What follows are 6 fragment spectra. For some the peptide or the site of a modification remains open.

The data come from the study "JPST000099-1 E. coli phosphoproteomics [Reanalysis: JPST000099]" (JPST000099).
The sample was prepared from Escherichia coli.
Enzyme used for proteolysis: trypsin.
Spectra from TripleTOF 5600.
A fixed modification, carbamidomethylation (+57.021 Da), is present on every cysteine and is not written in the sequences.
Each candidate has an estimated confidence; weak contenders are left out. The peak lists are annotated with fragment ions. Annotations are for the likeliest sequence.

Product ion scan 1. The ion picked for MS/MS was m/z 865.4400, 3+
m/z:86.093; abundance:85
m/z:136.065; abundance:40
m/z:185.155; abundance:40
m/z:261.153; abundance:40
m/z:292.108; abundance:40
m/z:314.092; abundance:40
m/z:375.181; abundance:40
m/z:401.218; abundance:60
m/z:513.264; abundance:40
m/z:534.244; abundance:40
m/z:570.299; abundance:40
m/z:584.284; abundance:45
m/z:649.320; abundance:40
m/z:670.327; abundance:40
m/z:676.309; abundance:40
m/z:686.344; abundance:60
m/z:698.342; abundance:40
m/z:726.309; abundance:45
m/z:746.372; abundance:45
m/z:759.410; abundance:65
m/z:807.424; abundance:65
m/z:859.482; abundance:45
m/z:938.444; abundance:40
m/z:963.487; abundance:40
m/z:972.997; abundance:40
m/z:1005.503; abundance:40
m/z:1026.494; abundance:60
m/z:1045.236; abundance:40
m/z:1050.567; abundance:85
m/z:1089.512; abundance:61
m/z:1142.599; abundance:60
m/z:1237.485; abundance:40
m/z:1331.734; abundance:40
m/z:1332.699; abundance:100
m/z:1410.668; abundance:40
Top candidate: not identified
Neutral mass: 2593.298 Da

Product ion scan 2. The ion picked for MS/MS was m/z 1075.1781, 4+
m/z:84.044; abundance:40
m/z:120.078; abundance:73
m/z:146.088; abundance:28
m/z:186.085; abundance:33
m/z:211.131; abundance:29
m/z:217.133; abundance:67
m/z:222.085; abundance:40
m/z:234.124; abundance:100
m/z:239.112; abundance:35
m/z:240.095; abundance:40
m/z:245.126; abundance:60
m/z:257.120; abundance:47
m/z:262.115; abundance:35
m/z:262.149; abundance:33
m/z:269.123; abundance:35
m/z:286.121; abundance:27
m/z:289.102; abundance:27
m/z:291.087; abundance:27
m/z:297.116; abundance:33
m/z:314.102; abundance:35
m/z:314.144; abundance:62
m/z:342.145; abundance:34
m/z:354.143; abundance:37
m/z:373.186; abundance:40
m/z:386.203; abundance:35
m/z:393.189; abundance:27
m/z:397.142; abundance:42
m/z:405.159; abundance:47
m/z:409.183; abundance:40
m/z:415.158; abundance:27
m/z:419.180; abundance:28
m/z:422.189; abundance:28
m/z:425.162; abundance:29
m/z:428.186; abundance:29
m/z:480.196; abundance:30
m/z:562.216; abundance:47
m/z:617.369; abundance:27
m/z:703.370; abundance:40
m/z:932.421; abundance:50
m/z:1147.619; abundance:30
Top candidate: not identified
Neutral mass: 4296.683 Da

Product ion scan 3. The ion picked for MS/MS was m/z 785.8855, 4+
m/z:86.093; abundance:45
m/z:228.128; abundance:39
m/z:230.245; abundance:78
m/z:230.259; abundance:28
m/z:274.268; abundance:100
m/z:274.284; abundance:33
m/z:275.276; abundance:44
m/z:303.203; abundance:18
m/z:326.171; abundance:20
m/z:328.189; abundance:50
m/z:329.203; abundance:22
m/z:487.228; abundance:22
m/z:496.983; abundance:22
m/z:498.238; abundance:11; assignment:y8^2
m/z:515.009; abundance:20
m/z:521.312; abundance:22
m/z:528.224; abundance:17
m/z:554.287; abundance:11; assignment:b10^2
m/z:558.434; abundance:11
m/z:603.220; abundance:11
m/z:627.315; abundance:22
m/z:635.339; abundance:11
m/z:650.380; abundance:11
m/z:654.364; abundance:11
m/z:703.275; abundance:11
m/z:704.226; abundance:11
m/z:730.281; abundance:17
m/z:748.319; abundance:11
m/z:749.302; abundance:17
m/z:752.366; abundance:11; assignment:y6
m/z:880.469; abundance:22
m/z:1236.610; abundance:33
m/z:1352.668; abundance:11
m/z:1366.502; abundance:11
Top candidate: VSWHQKVANGQTIEPYAHVQDNGYRDK (prob. 45%); or none of these (prob. 55%)
Neutral mass: 3139.513 Da

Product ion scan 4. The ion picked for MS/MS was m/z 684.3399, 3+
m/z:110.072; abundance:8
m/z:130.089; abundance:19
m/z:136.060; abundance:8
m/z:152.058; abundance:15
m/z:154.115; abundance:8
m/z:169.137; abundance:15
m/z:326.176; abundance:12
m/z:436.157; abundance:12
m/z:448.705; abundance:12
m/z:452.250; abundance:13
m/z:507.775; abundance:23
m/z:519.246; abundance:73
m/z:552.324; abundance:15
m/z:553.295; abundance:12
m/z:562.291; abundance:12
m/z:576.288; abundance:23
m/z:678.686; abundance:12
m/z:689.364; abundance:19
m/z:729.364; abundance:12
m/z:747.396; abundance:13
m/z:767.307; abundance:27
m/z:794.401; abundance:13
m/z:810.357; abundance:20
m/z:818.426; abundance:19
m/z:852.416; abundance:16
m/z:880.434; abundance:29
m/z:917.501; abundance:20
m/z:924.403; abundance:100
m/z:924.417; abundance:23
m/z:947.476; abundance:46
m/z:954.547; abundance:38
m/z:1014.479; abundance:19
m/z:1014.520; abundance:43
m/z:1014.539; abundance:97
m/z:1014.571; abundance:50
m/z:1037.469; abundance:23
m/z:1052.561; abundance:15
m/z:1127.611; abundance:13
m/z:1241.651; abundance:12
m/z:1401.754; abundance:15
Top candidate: unassigned
Neutral mass: 2049.998 Da

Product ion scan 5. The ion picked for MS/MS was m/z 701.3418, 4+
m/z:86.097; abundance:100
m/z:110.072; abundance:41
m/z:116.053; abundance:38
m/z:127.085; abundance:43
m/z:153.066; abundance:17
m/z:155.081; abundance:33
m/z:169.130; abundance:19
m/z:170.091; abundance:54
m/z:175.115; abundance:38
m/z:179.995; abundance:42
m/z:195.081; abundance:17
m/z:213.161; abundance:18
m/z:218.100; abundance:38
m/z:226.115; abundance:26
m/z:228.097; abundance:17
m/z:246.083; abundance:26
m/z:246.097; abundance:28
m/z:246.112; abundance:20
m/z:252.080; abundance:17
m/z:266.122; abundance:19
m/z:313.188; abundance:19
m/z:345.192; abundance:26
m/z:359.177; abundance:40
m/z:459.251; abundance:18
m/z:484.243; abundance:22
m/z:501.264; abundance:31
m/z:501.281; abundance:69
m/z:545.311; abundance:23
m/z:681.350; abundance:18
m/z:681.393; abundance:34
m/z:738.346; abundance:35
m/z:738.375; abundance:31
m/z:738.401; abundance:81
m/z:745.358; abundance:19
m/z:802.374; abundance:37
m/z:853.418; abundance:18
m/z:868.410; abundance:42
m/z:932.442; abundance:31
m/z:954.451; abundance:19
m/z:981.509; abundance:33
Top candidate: no peptide assigned
Neutral mass: 2801.338 Da

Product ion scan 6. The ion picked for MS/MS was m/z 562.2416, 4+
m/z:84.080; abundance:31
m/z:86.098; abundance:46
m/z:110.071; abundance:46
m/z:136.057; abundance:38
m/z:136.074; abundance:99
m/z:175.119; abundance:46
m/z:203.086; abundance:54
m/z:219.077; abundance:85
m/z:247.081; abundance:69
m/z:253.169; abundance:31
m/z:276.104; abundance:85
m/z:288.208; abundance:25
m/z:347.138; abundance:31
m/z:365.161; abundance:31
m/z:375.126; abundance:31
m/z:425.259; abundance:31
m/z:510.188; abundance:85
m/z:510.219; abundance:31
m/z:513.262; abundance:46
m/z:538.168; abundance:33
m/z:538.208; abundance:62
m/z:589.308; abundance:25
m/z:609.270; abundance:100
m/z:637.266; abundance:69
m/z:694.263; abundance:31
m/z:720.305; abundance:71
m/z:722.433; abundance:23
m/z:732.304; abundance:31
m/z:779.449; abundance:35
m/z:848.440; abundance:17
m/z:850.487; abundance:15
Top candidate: no confident match
Neutral mass: 2244.937 Da